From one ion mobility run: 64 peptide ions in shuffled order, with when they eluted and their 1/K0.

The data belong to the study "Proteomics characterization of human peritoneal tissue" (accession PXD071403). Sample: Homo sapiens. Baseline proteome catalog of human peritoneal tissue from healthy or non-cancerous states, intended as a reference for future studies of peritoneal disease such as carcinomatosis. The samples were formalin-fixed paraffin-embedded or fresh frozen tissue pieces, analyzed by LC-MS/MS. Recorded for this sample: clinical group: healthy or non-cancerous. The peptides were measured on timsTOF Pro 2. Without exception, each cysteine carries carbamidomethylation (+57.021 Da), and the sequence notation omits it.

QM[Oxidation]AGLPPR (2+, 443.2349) RT 7.8 min; 1/K0 = 0.829
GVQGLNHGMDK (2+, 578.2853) RT 7.9 min; 1/K0 = 0.919
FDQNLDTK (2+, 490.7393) RT 13.2 min; 1/K0 = 0.844
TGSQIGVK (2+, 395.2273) RT 5.4 min; 1/K0 = 0.746
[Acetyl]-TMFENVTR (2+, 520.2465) RT 56.5 min; 1/K0 = 0.851
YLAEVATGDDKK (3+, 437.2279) RT 12.7 min; 1/K0 = 0.787
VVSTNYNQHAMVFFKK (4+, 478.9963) RT 32.7 min; 1/K0 = 0.779
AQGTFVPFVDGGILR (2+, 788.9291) RT 70.2 min; 1/K0 = 1.034
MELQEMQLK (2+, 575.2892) RT 39.4 min; 1/K0 = 0.910
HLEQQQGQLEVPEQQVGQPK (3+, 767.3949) RT 24.3 min; 1/K0 = 0.986
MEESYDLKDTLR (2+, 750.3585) RT 33.5 min; 1/K0 = 1.068
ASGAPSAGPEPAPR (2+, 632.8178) RT 8.4 min; 1/K0 = 0.927
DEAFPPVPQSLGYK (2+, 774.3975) RT 60.0 min; 1/K0 = 1.042
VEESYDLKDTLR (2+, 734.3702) RT 30.8 min; 1/K0 = 1.076
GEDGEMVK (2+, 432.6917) RT 5.7 min; 1/K0 = 0.780
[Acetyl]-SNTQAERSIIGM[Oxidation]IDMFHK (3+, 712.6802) RT 65.3 min; 1/K0 = 0.944
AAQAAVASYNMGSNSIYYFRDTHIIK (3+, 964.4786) RT 57.2 min; 1/K0 = 1.108
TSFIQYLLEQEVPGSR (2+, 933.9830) RT 84.8 min; 1/K0 = 1.116
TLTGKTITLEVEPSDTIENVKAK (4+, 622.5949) RT 42.9 min; 1/K0 = 0.913
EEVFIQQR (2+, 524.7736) RT 22.6 min; 1/K0 = 0.851
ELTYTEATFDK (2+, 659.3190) RT 35.7 min; 1/K0 = 0.944
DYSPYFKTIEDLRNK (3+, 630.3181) RT 55.5 min; 1/K0 = 0.879
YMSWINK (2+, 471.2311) RT 35.7 min; 1/K0 = 0.789
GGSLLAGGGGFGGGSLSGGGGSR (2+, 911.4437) RT 46.1 min; 1/K0 = 1.095
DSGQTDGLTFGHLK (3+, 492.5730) RT 34.9 min; 1/K0 = 0.784
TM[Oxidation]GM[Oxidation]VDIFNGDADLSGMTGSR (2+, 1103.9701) RT 61.8 min; 1/K0 = 1.215
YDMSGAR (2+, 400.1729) RT 8.7 min; 1/K0 = 0.762
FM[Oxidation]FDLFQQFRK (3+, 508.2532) RT 68.7 min; 1/K0 = 0.809
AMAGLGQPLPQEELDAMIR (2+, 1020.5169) RT 69.7 min; 1/K0 = 1.181
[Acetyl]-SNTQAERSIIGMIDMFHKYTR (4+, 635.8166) RT 79.2 min; 1/K0 = 0.868
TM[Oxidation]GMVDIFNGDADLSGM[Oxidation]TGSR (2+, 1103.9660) RT 61.8 min; 1/K0 = 1.216
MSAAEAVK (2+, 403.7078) RT 7.2 min; 1/K0 = 0.794
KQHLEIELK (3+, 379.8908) RT 15.1 min; 1/K0 = 0.750
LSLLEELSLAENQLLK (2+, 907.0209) RT 86.5 min; 1/K0 = 1.135
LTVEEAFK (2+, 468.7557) RT 36.2 min; 1/K0 = 0.813
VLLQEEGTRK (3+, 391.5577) RT 9.5 min; 1/K0 = 0.721
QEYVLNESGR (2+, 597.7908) RT 20.0 min; 1/K0 = 0.907
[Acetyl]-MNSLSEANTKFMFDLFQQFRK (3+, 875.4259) RT 86.3 min; 1/K0 = 1.066
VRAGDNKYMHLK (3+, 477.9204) RT 8.6 min; 1/K0 = 0.808
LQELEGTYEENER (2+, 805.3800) RT 25.9 min; 1/K0 = 1.031
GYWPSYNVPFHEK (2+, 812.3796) RT 50.5 min; 1/K0 = 1.036
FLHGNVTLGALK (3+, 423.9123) RT 37.8 min; 1/K0 = 0.748
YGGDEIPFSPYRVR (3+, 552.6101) RT 46.1 min; 1/K0 = 0.797
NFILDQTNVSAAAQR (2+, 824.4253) RT 46.4 min; 1/K0 = 1.060
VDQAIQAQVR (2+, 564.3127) RT 14.2 min; 1/K0 = 0.897
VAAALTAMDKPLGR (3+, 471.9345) RT 33.6 min; 1/K0 = 0.808
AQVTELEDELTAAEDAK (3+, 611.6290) RT 61.9 min; 1/K0 = 0.866
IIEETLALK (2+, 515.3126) RT 38.2 min; 1/K0 = 0.864
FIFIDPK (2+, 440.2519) RT 50.8 min; 1/K0 = 0.839
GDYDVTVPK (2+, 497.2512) RT 23.9 min; 1/K0 = 0.833
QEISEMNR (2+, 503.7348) RT 10.4 min; 1/K0 = 0.841
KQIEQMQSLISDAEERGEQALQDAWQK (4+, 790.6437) RT 79.2 min; 1/K0 = 0.878
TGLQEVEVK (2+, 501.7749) RT 21.1 min; 1/K0 = 0.877
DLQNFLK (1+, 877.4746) RT 50.2 min; 1/K0 = 1.184
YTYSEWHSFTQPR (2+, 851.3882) RT 39.6 min; 1/K0 = 1.074
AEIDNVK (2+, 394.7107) RT 6.5 min; 1/K0 = 0.754
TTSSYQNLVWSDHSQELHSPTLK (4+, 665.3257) RT 45.1 min; 1/K0 = 0.913
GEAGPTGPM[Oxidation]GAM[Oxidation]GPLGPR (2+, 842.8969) RT 21.7 min; 1/K0 = 1.034
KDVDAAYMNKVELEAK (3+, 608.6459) RT 28.8 min; 1/K0 = 0.929
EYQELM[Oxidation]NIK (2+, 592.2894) RT 25.2 min; 1/K0 = 0.931
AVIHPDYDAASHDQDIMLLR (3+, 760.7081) RT 48.0 min; 1/K0 = 0.954
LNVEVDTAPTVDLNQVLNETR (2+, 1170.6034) RT 70.0 min; 1/K0 = 1.262
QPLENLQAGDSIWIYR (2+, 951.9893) RT 66.4 min; 1/K0 = 1.136
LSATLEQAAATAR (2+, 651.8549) RT 29.9 min; 1/K0 = 0.940